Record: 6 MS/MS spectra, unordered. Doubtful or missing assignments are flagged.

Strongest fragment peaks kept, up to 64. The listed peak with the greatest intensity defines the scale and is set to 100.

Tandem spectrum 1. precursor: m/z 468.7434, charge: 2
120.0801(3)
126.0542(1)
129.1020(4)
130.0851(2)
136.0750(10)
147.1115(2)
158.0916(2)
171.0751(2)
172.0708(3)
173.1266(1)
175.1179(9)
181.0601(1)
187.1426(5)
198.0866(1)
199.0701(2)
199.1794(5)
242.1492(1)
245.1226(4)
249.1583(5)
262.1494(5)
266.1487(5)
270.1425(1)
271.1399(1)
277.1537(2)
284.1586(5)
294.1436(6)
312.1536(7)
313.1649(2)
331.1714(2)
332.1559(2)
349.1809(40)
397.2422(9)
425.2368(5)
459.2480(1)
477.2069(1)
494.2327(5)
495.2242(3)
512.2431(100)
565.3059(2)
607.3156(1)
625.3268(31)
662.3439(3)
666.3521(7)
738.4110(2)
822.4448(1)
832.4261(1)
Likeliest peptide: [-18.0106]-ESIIYSSR, 75%
Explained peaks:
- y1+, 175.12
- y2+, 262.15
- y3+, 349.18
- y4+, 512.24
- y5+, 625.33
- y5++, 313.16
- y6+, 738.41
- b2+, 199.07
- b3+, 312.15
- b4+, 425.24
- y1-NH3+, 158.09
- y2-NH3+, 245.12
- y3-H2O+, 331.17
- y3-NH3+, 332.16
- y4-H2O+, 494.23
- y5-H2O+, 607.32
- b2-H2O+, 181.06
- b3-H2O+, 294.14
- a2+, 171.08
- a3+, 284.16
- a4+, 397.24
- int(IY-CO), 249.16
- int(IY), 277.15
- immonium Y, 136.08

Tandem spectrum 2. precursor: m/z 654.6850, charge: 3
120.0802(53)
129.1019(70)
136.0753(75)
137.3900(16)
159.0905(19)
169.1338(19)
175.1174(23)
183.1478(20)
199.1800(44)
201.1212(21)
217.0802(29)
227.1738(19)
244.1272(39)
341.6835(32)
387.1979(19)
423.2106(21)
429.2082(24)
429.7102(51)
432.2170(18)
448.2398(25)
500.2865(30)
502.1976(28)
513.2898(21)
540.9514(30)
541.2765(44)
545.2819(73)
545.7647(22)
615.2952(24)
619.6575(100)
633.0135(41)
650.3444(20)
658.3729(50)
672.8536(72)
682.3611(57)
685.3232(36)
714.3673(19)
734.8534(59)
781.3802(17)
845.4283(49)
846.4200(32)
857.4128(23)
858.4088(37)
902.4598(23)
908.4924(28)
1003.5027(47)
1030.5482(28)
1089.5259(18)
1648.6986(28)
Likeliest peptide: ILDKM[+15.9949]PFAAIYHIDAAR as its M+1 isotope, 80%
Explained peaks:
- y1+, 175.12
- y4+, 432.22
- y6+, 682.36
- y6++, 341.68
- y7+, 845.43
- y7++, 423.21
- y12++, 672.85
- b2+, 227.17
- a2+, 199.18
- parent-CH4SO+++, 633.01
- int(PFAA), 387.20
- int(PFAAI), 500.29
- immonium F, 120.08
- immonium Y, 136.08

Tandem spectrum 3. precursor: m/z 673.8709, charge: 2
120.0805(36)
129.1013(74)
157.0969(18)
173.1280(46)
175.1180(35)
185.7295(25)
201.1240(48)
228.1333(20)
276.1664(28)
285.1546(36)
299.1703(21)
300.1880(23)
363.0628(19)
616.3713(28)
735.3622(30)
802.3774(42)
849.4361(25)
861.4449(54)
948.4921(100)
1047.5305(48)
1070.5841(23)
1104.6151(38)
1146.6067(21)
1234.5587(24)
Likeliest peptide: GVAGISNMLNITR as its M+1 isotope, 99%
Share of listed intensity explained: 57%
Explained peaks:
- y1+, 175.12
- y2+, 276.17
- y5+, 616.37
- y7+, 861.44
- y8+, 948.49
- b2+, 157.10
- b3+, 228.13
- b4+, 285.15
- a2+, 129.10
- int(IS-CO), 173.13
- int(IS), 201.12

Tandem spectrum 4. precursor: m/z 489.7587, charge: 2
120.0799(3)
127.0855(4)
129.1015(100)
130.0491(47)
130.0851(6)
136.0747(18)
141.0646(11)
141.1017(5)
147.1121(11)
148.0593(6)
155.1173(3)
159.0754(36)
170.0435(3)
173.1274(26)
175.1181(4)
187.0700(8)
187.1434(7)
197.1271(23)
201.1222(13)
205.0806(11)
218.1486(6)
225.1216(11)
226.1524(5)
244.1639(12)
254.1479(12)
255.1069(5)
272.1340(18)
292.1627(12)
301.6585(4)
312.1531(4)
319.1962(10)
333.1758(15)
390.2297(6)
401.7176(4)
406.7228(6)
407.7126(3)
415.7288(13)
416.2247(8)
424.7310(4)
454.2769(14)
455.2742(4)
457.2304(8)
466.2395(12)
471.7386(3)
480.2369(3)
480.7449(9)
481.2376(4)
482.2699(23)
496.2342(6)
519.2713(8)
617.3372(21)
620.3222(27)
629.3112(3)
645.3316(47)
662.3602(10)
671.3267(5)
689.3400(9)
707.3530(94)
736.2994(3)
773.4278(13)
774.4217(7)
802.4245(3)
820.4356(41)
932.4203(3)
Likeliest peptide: RDPIYKGE as its M+1 isotope, 99%
Share of listed intensity explained: 33%
Explained peaks:
- y1+, 148.06
- y2+, 205.08
- y3+, 333.18
- y4+, 496.23
- b2+, 272.13
- b4+, 482.27
- b5+, 645.33
- b6+, 773.43
- b7++, 415.73
- y1-H2O+, 130.05
- y2-H2O+, 187.07
- y6-NH3+, 689.34
- b2-NH3+, 255.11
- b7-H2O++, 406.72
- a4+, 454.28
- a5+, 617.34
- parent-NH3++, 480.74
- immonium Y, 136.07

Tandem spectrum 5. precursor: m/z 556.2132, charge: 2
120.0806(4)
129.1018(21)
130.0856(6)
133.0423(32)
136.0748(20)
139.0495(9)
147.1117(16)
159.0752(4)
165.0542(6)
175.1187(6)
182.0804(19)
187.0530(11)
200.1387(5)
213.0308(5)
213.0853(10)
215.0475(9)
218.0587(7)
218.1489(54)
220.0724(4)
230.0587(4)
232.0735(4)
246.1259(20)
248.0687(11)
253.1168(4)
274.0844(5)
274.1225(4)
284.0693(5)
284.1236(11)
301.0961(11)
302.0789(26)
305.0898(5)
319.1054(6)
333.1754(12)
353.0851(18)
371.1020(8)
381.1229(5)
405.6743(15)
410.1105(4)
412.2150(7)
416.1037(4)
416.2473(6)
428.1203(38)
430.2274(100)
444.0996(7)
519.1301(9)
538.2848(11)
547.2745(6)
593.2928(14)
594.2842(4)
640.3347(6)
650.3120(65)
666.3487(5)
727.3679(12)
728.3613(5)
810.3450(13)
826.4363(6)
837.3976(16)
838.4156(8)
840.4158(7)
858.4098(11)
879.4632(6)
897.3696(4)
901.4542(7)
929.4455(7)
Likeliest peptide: C[+39.9949]ASC[+57.0215]GYPDAK, 75%
Explained peaks:
- y1+, 147.11
- y2+, 218.15
- y3+, 333.18
- y4+, 430.23
- y5+, 593.29
- y6+, 650.31
- y7+, 810.35
- y7++, 405.67
- y8+, 897.37
- b2+, 215.05
- b3+, 302.08
- b5+, 519.13
- y1-H2O+, 129.10
- y1-NH3+, 130.09
- y2-H2O+, 200.14
- y4-H2O+, 412.22
- b3-H2O+, 284.07
- b4-H2O+, 444.10
- a2+, 187.05
- a3+, 274.08
- int(AS), 159.08
- int(PD), 213.09
- int(C[+57.0215]G), 218.06
- int(SC[+57.0215]-CO), 220.07
- int(SC[+57.0215]-H2O), 230.06
- int(SC[+57.0215]), 248.07
- int(PDA), 284.12
- int(ASC[+57.0215]-H2O), 301.10
- int(SC[+57.0215]G), 305.09
- int(ASC[+57.0215]), 319.11
- int(C[+57.0215]GY), 381.12
- immonium C(cam), 133.04
- immonium Y, 136.07

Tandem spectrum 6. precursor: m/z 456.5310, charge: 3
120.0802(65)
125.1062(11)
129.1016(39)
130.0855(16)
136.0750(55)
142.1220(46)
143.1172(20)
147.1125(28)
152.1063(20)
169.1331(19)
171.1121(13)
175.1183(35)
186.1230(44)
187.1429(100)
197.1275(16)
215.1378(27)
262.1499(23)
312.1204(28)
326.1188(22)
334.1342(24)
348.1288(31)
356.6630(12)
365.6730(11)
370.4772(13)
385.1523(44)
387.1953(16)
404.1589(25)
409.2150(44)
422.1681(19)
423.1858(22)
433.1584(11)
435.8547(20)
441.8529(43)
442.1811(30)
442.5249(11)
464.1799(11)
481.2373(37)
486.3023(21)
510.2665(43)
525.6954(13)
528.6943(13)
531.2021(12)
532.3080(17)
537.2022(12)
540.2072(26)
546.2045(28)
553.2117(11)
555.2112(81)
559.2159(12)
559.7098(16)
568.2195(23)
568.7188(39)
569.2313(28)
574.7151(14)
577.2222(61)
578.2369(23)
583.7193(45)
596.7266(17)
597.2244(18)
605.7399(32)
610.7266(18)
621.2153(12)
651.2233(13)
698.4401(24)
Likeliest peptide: LTPESEYTFSR + a calcium ion in place of two protons (+37.947 Da) (site open), 90%
Explained peaks:
- y1+, 175.12
- y2+, 262.15
- y3+, 409.22
- y4+, 510.27
- y7++, 464.18
- y8++, 528.69
- y9++, 577.22
- y9+++, 385.15
- b2+, 215.14
- y9-H2O++, 568.22
- y9-NH3++, 568.72
- b2-H2O+, 197.13
- a2+, 187.14
- immonium F, 120.08
- immonium Y, 136.08

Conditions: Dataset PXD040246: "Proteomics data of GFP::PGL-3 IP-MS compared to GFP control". organism=Caenorhabditis elegans. Experimental condition: material: embryos; treatment: heat stress (26 °C); extract: GFP-Trap immunoprecipitation. The protein sample was treated with trypsin for digestion. How were the spectra acquired? On Orbitrap Exploris 480, using HCD.